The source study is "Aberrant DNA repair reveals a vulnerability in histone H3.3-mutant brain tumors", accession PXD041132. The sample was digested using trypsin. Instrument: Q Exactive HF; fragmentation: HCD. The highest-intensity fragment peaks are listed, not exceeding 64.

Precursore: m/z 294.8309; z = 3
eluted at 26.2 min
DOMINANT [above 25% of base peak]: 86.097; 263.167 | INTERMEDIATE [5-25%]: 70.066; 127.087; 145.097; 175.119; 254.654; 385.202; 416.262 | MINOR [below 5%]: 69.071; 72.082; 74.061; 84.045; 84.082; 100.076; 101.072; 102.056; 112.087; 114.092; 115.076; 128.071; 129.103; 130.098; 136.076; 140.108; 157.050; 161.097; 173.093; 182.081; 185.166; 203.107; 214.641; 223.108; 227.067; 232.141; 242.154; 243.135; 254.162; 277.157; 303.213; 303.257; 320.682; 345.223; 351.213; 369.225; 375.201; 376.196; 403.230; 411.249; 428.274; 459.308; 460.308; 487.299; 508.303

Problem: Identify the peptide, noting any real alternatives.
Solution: IEDPPRR [0.98]

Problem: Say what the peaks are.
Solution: 70.066 imm(P), 84.045 imm(E-18), 86.097 imm(L/I), 102.056 imm(E), 112.087 imm(R-17), 175.119 y1, 214.641 y3^2+, 243.135 b2, 254.162 internal-PR, 254.654 y4-17^2+, 263.167 y4^2+, 320.682 y5^2+, 351.213 internal-PPR, 376.196 y6-18^2+, 385.202 y6^2+, 411.249 y3-17, 428.274 y3, 508.303 y4-17